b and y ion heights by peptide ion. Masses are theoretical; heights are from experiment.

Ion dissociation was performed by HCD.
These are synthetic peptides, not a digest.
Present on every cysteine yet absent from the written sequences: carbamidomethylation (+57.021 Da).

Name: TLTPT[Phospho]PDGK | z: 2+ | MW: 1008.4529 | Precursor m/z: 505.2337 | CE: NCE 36
m/z & height % & Annotation \\
147.113 & 28 & y1 \\
204.134 & 59 & y2 \\
215.139 & 92 & b2 \\
316.187 & 13 & b3 \\
319.161 & 8 & y3 \\
347.644 & 34 & y6²⁺ \\
416.214 & 100 & y4 \\
694.281 & 13 & y6 \\
795.328 & 18 & y7 \\
//

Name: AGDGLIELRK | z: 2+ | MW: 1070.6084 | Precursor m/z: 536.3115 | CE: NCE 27
m/z & height % & Annotation \\
129.066 & 8 & b2 \\
147.113 & 6 & y1 \\
244.093 & 12 & b3 \\
301.114 & 15 & b4 \\
303.214 & 6 & y2 \\
329.716 & 2 & y5²⁺ \\
386.258 & 3 & y6²⁺ \\
414.198 & 28 & b5 \\
414.769 & 49 & y7²⁺ \\
416.298 & 20 & y3 \\
463.259 & 5 & b9²⁺ \\
472.282 & 29 & y8²⁺ \\
500.793 & 34 & y9²⁺ \\
545.341 & 65 & y4 \\
656.325 & 4 & b7 \\
658.425 & 100 & y5 \\
769.409 & 1 & b8 \\
771.509 & 15 & y6 \\
828.530 & 19 & y7 \\
925.510 & 8 & b9 \\
943.557 & 14 & y8 \\
1000.579 & 4 & y9 \\
//

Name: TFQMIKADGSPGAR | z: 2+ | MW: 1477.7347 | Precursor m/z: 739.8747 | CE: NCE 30
m/z & height % & Annotation \\
175.119 & 10 & y1 \\
249.123 & 15 & b2 \\
303.178 & 1 & y3 \\
377.182 & 78 & b3 \\
400.230 & 14 & y4 \\
429.725 & 10 & y9²⁺ \\
486.267 & 5 & y10²⁺ \\
487.262 & 3 & y5 \\
508.222 & 41 & b4 \\
544.284 & 48 & y6 \\
551.787 & 10 & y11²⁺ \\
615.817 & 33 & y12²⁺ \\
621.307 & 14 & b5 \\
659.311 & 31 & y7 \\
689.351 & 15 & y13²⁺ \\
730.348 & 84 & y8 \\
820.439 & 8 & b7 \\
858.443 & 100 & y9 \\
935.466 & 8 & b8 \\
971.527 & 45 & y10 \\
1079.519 & 3 & b10 \\
1102.567 & 33 & y11 \\
1230.626 & 11 & y12 \\
//

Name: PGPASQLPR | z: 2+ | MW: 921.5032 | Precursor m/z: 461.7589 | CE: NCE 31
m/z & height % & Annotation \\
155.081 & 40 & b2 \\
175.119 & 16 & y1 \\
252.134 & 7 & b3 \\
272.172 & 19 & y2 \\
323.171 & 6 & b4 \\
384.722 & 100 & y7²⁺ \\
413.233 & 16 & y8²⁺ \\
513.314 & 13 & y4 \\
538.262 & 2 & b6 \\
600.346 & 65 & y5 \\
651.346 & 4 & b7 \\
671.383 & 44 & y6 \\
748.399 & 2 & b8 \\
768.436 & 42 & y7 \\
825.458 & 94 & y8 \\
//

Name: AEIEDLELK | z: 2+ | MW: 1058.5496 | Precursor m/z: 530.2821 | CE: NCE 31
m/z & height % & Annotation \\
147.113 & 8 & y1 \\
201.087 & 79 & b2 \\
260.197 & 20 & y2 \\
314.171 & 6 & b3 \\
389.239 & 9 & y3 \\
430.242 & 11 & y7²⁺ \\
502.324 & 17 & y4 \\
558.241 & 1 & b5 \\
617.350 & 38 & y5 \\
746.393 & 78 & y6 \\
859.477 & 100 & y7 \\
988.520 & 5 & y8 \\
//